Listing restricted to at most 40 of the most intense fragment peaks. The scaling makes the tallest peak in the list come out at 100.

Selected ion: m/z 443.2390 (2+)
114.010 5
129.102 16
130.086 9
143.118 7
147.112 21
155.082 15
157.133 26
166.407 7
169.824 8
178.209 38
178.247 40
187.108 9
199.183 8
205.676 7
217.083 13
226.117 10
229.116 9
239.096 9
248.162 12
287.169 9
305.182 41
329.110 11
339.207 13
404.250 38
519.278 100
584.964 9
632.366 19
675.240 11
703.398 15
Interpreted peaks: y1-H2O 129.10, y1-NH3 130.09, y1 147.11, a2 155.08, a3 226.12, y2 248.16, y3-H2O 287.17, y3 305.18, y4 404.25, y5 519.28, y6 632.37, y7 703.40
Leading candidate: [Gln->pyro-Glu]-QAAIDVGTK
Estimated confidence: very strong, 99%
Mods: cyclisation to pyroglutamate on the N-terminus; Cleavages seen: 7 of 8; Residues whose order the peaks leave open: Q1-A2

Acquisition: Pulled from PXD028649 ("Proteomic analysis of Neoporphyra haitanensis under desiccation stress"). Source species: Pyropia haitanensis. Freeze-dried thalli lysed in SDT buffer, acetone-precipitated, trypsin-digested, desalted; peptides fractionated and analysed by nano-LC (Easy-nLC 1200, PepMap C18) MS/MS on an Orbitrap Fusion Lumos; label-free quantification. Experimental condition: material: thalli; treatment: hydrated (control). Proteins were cut into peptides with trypsin. Precursors were fragmented using HCD; instrument: Orbitrap Fusion Lumos.